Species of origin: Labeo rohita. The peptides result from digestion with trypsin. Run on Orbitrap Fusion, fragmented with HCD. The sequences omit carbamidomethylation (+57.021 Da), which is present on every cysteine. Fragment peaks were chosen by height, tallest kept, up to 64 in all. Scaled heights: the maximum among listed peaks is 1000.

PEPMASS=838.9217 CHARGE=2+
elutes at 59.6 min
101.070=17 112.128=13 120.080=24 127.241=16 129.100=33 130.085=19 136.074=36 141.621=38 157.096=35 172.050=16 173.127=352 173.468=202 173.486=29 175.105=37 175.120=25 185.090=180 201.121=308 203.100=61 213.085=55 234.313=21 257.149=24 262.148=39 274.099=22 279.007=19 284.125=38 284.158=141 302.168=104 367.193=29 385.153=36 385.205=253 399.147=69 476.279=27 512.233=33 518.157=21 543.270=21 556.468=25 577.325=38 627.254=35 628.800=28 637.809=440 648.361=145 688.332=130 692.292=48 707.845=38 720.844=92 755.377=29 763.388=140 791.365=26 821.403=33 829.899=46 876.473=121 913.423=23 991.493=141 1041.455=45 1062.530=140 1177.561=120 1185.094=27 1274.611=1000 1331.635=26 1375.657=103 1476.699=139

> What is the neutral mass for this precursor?
From (m/z − 1.00728) × 2 we get 1675.829 Da.

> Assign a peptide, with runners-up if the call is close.
1) TVTTPDADLDATTLSR	high

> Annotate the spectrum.
1274.61 -> y_12, 637.81 -> y_12++, 173.13 -> a_2, 201.12 -> b_2, 385.21 -> b_4-H2O, 185.09 -> PD-CO internal, 648.36 -> y_6, 284.16 -> b_3-H2O, 991.49 -> y_9, 763.39 -> y_7, 1062.53 -> y_10, 1476.70 -> y_14, 688.33 -> y_13++, 876.47 -> y_8, 1177.56 -> y_11, 302.17 -> b_3, 1375.66 -> y_13, 399.15 -> PDAD internal, 203.10 -> TT internal, 213.09 -> PD internal, 262.15 -> y_2, 577.33 -> y_5, 175.11 -> TT-CO internal, 627.25 -> PDADLD internal, 512.23 -> PDADL internal, 628.80 -> y_12-H2O++, 476.28 -> y_4, 175.12 -> y_1

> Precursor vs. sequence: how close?
The theoretical value, m/z 838.9205, yields a relative error of +1.4 ppm.